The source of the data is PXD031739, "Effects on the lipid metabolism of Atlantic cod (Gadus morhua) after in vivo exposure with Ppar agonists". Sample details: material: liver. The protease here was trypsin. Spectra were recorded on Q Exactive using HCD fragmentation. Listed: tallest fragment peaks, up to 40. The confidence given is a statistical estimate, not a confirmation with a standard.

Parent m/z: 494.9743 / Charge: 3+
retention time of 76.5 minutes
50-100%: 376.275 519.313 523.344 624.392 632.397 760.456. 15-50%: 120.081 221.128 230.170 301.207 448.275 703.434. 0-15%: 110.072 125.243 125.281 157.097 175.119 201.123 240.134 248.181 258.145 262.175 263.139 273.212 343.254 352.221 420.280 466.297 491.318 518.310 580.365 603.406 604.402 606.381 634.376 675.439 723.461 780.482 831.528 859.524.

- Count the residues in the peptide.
  The peptide is 10 residues long.

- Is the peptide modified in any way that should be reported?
  Yes; a TMT 6/10/11-plex tag on the N-terminus and a TMT 6/10/11-plex tag on K10.

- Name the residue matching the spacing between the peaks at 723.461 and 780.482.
  Gap: 57.021 | Match: glycine (G) | Residue mass: 57.021

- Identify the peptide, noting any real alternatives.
  [TMT6plex]-AFALAGVTFK[TMT6plex]
Conf.: 99%

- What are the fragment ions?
  120.081 = immonium F, 157.097 = internal-GV, 201.123 = internal-VT, 230.170 = tag ion, 240.134 = internal-GVT-H2O, 258.145 = internal-GVT, 262.175 = y2^2, 273.212 = a1, 301.207 = b1, 376.275 = y1, 420.280 = a2, 448.275 = b2, 491.318 = a3, 519.313 = b3, 523.344 = y2, 604.402 = a4, 606.381 = y3-H2O, 624.392 = y3, 632.397 = b4, 675.439 = a5, 703.434 = b5, 723.461 = y4, 760.456 = b6, 780.482 = y5, 831.528 = a7, 859.524 = b7

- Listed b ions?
  b1, b2, b3, b4, b5, b6 and b7.

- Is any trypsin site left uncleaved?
  Missed cleavages: none.